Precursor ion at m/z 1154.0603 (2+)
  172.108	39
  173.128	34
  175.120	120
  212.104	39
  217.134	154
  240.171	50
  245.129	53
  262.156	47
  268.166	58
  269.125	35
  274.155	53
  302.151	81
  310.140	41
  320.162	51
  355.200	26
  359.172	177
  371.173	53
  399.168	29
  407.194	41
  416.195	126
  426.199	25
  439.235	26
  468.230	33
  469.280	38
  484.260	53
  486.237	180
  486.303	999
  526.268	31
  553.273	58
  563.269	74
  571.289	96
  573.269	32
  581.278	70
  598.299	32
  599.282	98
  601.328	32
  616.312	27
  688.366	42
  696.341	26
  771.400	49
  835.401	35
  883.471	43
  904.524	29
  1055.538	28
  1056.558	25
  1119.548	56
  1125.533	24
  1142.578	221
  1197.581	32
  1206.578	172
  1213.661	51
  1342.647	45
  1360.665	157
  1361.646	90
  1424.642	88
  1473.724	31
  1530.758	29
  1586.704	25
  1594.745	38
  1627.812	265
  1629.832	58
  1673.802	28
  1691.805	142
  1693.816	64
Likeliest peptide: SLGPFNPGIW(+31.99)SGNIM(+15.99)SDPTLR
Certainty: 90%
Formula: C101H155N27O33S | Calculated monoisotopic mass: 2306.1001 Da | Precursor error: +2.6 ppm | Matched intensity: 71% | Bonds covered: 11 of 20 | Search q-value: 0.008 | Source protein: Putative Nitrite oxidoreductase, membrane subunit (NITMOv2_3624, A0A0K2GGE5) | Protein positions: 199-219 | Neutral mass: 2306.106 Da | Residues whose order the peaks leave open: S1-P4, F5-N6, G8-I9, G12-I14, P18-L20
Identified fragments: 486.303 y4, 1627.812 y15-CH4SO, 1142.578 y11-CH4SO, 486.237 int. PGIW(+31.99), 359.172 int. PFN, 1206.578 y11, 217.134 int. PF-CO, 1691.805 y15, 416.195 int. GPFN, 175.120 y1, 599.282 b6-NH3, 1424.642 y12, 302.151 int. GPF, 268.166 int. LGP, 1119.548 y10, 484.260 b5-H2O, 245.129 int. PF, 771.400 y7-CH4SO, 883.471 b9, 688.366 y6, 212.104 int. NP, 469.280 y4-NH3, 1594.745 y14, 269.125 int. NPG, 835.401 y7, 173.128 a2, 601.328 y5, 598.299 b6-H2O, 573.269 int. PGIW(+31.99)S, 1530.758 y14-CH4SO, 1673.802 y15-H2O, 616.312 b6, 355.200 b4, 696.341 b7-NH3

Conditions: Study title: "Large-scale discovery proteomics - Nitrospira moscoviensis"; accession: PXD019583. The sample was sourced from Nitrospira moscoviensis. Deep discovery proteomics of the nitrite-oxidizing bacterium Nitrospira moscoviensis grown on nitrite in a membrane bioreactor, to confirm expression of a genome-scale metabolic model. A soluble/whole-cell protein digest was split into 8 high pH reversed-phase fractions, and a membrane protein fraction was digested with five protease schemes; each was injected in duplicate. Sample conditions: strain: M-1; genome: NZ_CP011801.1; material: cells; medium: NOB mineral salts medium with nitrite; setting: membrane bioreactor, steady state; extract: membrane protein fraction (DDM solubilised). The digestion used trypsin. Data were collected on Q Exactive.